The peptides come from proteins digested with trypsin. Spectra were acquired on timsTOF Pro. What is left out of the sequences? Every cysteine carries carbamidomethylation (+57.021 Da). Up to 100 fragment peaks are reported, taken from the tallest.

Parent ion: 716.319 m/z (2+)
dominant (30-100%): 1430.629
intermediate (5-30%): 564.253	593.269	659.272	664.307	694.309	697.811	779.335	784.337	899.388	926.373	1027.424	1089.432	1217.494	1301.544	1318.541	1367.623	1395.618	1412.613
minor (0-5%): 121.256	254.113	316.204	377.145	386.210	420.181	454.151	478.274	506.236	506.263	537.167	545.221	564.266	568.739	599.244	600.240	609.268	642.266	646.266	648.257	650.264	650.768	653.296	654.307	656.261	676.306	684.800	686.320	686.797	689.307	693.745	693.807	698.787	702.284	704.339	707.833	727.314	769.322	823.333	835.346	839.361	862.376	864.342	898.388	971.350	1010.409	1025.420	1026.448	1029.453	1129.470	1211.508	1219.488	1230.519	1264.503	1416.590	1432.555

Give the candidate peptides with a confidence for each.
LTQYM(ox)DASSM(ox)PR
Conf.: 99%

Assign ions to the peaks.
ion	m/z
y4	506.236
y5	593.269
y6	664.307
y7	779.335
y8	926.373
y9	1089.432
y9++	545.221
y10	1217.494
y11	1318.541
b4	506.263
b5	653.296
b7	839.361
y8-CH4SO	862.376
y10-H2O++	600.240
y11-H2O++	650.768
Probably mixed in: ISTTENGYTCQR [z=2] - y4 564.253, y5 727.314, y6 784.337, y7 898.388, y8 1027.424